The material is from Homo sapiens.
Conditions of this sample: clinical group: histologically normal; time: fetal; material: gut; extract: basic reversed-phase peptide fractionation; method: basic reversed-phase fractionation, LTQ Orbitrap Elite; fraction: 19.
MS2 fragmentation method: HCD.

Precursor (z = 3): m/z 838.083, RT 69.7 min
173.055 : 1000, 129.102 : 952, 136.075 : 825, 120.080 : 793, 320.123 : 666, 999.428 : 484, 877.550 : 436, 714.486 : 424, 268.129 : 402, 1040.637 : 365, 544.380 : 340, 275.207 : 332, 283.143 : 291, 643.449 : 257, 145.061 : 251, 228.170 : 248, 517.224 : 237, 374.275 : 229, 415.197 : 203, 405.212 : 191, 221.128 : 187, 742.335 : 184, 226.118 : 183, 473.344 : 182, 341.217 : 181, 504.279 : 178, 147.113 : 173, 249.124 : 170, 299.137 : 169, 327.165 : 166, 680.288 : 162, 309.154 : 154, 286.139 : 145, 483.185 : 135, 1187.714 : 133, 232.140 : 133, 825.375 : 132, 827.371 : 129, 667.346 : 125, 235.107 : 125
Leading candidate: [+43.0058]-EFYGSKEDPQTFYYAVAVVKK (99%)
Mods: carbamylation on the N-terminus; Calculated monoisotopic mass: 2511.2322 Da; Matched intensity: 71%; From protein: Serotransferrin (TF, P02787); Location: 102-122; Taxon: Homo sapiens; Measured neutral mass: 2511.227 Da; Residues the ladder does not order: G4-Y13
Labelled peaks:
y1	147.113
y2	275.207
y3	374.275
y4	473.344
y5	544.380
y6	643.449
y7	714.486
y8	877.550
b1	173.055
b2	320.123
b3	483.185
y1-H2O	129.102
a1	145.061
internal-TF-CO	221.128
internal-PQ	226.118
internal-VK	228.170
internal-YA	235.107
internal-TF	249.124
internal-PQT-H2O	309.154
internal-PQT	327.165
internal-AVAV	341.217
internal-YAVA	405.212
imm(F)	120.080
imm(Y)	136.075